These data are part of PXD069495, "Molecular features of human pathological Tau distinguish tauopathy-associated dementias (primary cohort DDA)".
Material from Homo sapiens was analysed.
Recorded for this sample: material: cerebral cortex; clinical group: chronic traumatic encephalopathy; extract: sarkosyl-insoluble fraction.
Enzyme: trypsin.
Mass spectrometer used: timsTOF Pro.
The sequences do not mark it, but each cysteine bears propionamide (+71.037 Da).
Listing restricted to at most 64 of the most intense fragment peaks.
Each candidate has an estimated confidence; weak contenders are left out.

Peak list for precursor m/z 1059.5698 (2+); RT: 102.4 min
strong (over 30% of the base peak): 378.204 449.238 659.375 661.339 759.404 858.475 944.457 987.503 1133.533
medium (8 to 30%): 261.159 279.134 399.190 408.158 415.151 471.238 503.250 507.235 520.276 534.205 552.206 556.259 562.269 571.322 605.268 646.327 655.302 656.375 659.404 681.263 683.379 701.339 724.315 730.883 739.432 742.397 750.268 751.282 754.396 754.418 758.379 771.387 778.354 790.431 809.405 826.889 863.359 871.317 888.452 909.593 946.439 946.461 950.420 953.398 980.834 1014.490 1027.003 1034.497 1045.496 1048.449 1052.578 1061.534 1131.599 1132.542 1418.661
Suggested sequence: IVAFADAAVEPIDFPIAPVY
Estimated confidence: fairly confident
Close rivals: nothing close
Calculated mass: 2117.1085 Da; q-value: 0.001; Protein's organism: Homo sapiens; Observed mass: 2117.125 Da
Ions assigned: y3 at 378.204; y4 at 449.238; y6 at 659.375; y10 at 1131.599; b8 at 759.404; b9 at 858.475; b10 at 987.503; internal PIDFPI at 683.379